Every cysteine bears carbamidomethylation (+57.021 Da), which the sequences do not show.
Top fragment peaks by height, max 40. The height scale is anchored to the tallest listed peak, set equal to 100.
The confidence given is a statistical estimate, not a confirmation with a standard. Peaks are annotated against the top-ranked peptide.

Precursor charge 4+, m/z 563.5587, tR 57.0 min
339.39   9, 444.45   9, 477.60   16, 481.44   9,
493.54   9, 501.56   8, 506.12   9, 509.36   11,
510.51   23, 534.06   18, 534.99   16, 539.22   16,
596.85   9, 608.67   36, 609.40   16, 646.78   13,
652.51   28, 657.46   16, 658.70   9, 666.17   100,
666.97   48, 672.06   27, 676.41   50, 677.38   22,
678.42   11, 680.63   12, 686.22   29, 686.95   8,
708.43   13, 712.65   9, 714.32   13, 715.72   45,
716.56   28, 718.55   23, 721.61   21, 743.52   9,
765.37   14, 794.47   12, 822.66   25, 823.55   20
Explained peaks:
608.67  y10^2+
666.17  y11^2+ +D
715.72  y12^2+ +V
676.41  y18^3+
Putative peptide: [+27.9949]-VPTPNVSVVDLTCRLEKPAK
Chance of being right: 25%
Lower-ranked matches: VPTPNVS[+27.9949]VVDLTCRLEKPAK 20%; VPTPNVSVVDLT[+27.9949]CRLEKPAK 20%; VPTPNVSVVDLTCRLEK[+27.9949]PAK 5%; something unlisted 30%
Same sequence; the site is what is uncertain.
Observed mass: 2250.206 Da

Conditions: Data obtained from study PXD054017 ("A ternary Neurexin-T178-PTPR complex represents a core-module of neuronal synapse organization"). Species in the dataset: Mus musculus and Rattus norvegicus. Conditions of this sample: material: brain membrane fraction; treatment: affinity purification with anti-GBRG2; method: Orbitrap Elite, CID top10. For digestion, trypsin was used. Expect fragment mass errors of up to 0.5 m/z.